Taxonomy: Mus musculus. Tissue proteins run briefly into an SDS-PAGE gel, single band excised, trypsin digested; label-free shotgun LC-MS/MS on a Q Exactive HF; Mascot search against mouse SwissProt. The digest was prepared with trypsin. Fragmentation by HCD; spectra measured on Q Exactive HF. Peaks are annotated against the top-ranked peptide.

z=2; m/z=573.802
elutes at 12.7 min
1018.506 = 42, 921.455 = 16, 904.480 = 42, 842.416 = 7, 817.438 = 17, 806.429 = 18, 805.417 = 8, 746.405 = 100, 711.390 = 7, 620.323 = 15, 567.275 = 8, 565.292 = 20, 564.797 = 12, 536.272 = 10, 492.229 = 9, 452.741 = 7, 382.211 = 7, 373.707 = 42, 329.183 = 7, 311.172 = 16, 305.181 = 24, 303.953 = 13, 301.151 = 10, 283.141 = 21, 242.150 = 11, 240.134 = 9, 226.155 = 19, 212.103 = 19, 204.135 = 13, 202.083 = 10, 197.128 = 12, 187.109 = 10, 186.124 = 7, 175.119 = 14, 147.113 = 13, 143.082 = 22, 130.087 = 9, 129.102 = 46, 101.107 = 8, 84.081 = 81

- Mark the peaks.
  147.113,y1 +K
204.135,y2 +G
305.181,y3 +T
620.323,y6 +SVE
806.429,y8 +SV
921.455,y9 +D
1018.506,y10 +P
226.155,b2 +KP
842.416,b8
129.102,y1-18
130.087,y1-17
186.124,y2-18
187.109,y2-17
492.229,b10-17^2
101.107,a1
564.797,p-18^2
565.292,p-17^2
84.081,Imm-K-17

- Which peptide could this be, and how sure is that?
  KPDSVSVETGK
Conf.: 99%
Another precursor seems to contribute: AAVSAPLSHHR, charge 2, m/z 573.31; its peaks: b2 143.082, y1 175.119, b3 242.150, b4 329.183, y4 536.272, y6 746.405, y7 817.438, y8 904.480